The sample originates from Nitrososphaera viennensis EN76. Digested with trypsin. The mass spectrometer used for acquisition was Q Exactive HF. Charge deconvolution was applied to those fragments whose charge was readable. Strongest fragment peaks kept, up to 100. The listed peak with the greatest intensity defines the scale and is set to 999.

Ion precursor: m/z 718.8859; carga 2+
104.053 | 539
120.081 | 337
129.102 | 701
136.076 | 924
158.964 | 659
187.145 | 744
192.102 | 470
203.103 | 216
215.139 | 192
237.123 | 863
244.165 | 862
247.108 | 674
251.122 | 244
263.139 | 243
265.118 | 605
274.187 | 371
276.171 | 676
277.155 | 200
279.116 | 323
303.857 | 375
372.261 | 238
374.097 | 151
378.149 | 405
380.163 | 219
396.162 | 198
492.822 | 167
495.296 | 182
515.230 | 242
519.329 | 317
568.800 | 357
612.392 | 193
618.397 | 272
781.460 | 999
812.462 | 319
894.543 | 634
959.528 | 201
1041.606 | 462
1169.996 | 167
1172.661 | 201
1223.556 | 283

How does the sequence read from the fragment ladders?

At charge 2+, a precursor m/z of 718.8859 gives a neutral mass of 1435.757 Da.

y ions read from the C-terminal end; the starting point is water plus a proton (19.018):
y2 244.165: +225.147 = possibly K + P
y3 372.261: +128.096 = K
y4 519.329: +147.068 = F
y5 618.397: +99.068 = V
y6 781.460: +163.063 = Y
y7 894.543: +113.083 = L/I
y8 1041.606: +147.063 = F
y9 1172.661: +131.055 = M
The gap from the last y ion to the whole peptide (MH+) is 264.10, which corresponds to possibly T + Y

b ladder from the N-terminus, baseline proton = 1.007:
b2 265.118: +264.111 = possibly T + Y
b3 396.162: +131.044 = M

What the steps support is [gap 264.111]MFLYVFK[gap 225.147]; they leave the rest open. L stands for leucine or isoleucine, which have the same mass.

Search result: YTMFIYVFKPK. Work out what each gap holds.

264.111 Da is YT, whose residues add up to 264.111.
225.147 Da is PK, whose residues add up to 225.148.
The peptide's calculated mass is 1435.757 Da.

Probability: 0.99
Matched peaks: y6+ at 781.46, imm. Y at 136.08, a2+ at 237.12, y2+ at 244.17, y1-H2O+ at 129.10, internal FK at 276.17, b2-H2O+ at 247.11, y7+ at 894.54, b2+ at 265.12, imm. M at 104.05, y8+ at 1041.61, b3-H2O+ at 378.15, imm. F at 120.08, internal MF at 279.12, y4+ at 519.33, y5+ at 618.40, internal MF-CO at 251.12, internal YV at 263.14, y3+ at 372.26, internal TMF at 380.16, y9+ at 1172.66, internal IY at 277.16, b3+ at 396.16